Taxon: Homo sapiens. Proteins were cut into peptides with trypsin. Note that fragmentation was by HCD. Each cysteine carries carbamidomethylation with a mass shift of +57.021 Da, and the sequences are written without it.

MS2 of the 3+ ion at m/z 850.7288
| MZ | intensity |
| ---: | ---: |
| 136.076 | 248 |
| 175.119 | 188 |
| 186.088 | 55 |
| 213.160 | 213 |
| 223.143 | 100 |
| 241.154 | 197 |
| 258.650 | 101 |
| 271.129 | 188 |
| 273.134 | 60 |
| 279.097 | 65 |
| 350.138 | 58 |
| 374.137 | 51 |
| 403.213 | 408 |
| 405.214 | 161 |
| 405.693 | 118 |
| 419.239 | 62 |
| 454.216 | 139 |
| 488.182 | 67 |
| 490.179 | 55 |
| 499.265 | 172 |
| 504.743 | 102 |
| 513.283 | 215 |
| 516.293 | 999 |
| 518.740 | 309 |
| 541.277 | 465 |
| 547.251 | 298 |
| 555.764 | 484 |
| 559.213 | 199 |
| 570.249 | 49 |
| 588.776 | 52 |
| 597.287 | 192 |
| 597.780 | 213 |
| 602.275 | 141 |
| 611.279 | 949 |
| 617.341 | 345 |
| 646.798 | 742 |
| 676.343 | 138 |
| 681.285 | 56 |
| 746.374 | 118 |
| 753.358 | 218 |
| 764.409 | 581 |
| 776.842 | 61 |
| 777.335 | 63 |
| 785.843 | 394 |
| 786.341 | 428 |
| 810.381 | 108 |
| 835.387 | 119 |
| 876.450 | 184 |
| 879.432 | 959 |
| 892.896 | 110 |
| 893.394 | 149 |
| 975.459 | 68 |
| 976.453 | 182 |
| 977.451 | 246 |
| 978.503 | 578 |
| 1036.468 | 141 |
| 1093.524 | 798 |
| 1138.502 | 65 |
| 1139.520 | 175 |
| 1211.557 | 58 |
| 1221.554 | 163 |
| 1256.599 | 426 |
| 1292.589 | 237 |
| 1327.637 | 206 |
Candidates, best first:
1. (ac)-VTYHPDGPEGQAYDVDFTPPFR | 90%
PTMs: acetylation on the N-terminus
Formula: C117H160N28O37
Theoretical neutral mass: 2549.1499 Da
Precursor error: +5.7 ppm
Intensity explained: 37%
Cleavages seen: 10 of 21
Source protein: Lysine--tRNA ligase (KARS1, Q15046)
Location: 371-392
Taxon: Homo sapiens
Neutral mass: 2549.165 Da
Order taken from the database: V1-Q11, P20-F21
Explained peaks:
516.293	y4
879.432	y7
1093.524	y9
764.409	y6
978.503	y8
1256.599	y10
617.341	y5
136.076	Imm-Y
1327.637	y11
175.119	y1
499.265	y4-17
258.650	y4(2+)
419.239	y3